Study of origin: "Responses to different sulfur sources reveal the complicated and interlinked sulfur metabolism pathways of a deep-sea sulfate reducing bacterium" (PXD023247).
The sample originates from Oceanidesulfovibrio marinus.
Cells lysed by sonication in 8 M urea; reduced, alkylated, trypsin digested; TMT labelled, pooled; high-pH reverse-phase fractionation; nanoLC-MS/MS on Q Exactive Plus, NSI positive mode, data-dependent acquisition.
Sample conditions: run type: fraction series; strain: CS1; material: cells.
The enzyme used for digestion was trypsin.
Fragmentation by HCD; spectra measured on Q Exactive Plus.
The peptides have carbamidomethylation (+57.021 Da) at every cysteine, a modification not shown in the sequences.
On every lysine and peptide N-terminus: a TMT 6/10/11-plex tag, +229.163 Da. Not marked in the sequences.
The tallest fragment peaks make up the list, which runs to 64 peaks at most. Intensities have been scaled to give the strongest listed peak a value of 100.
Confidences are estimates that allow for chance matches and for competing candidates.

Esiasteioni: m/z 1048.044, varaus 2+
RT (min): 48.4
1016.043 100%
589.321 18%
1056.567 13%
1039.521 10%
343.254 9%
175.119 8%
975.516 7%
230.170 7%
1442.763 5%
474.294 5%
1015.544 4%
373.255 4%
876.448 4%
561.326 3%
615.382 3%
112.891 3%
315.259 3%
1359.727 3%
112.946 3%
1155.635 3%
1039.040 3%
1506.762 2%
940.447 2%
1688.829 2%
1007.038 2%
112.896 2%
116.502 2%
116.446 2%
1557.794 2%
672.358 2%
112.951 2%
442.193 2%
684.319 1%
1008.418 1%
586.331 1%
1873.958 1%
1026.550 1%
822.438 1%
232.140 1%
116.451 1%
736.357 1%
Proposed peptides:
1. LMDM[Oxidation]GFVPNTEIEVVR	firm, 99%
Modified residues: oxidation on M4
Molecular formula: C89[13C]4H152N21[15N]O28S2
Monoisotopic mass: 2094.0692 Da
Explained intensity: 89%
Precursor neutral mass: 2094.073 Da
Assigned peaks:
1016.043 100% (prec-CH4SO^2)
589.321 18% (b3)
1056.567 13% (y9)
1039.521 10% (b7)
343.254 9% (b1)
175.119 8% (y1)
975.516 7% (b7-CH4SO)
230.170 7% (intact tag)
1442.763 5% (y13-CH4SO)
474.294 5% (b2)
1015.544 4% (none)
373.255 4% (y3)
876.448 4% (b6-CH4SO)
561.326 3% (a3)
615.382 3% (y5)
112.891 3% (none)
315.259 3% (a1)
1359.727 3% (y12)
112.946 3% (none)
1155.635 3% (y10)
1039.040 3% (prec-H2O^2)
1506.762 2% (y13)
940.447 2% (b6)
1688.829 2% (y15-CH4SO)
1007.038 2% (none)
112.896 2% (none)
116.502 2% (none)
116.446 2% (none)
1557.794 2% (y14-CH4SO)
672.358 2% (b4-CH4SO)
112.951 2% (none)
442.193 2% (int(PNTE))
684.319 1% (int(PNTEIE))
1008.418 1% (none)
586.331 1% (none)
1873.958 1% (none)
1026.550 1% (none)
822.438 1% (none)
232.140 1% (none)
116.451 1% (none)
736.357 1% (b4)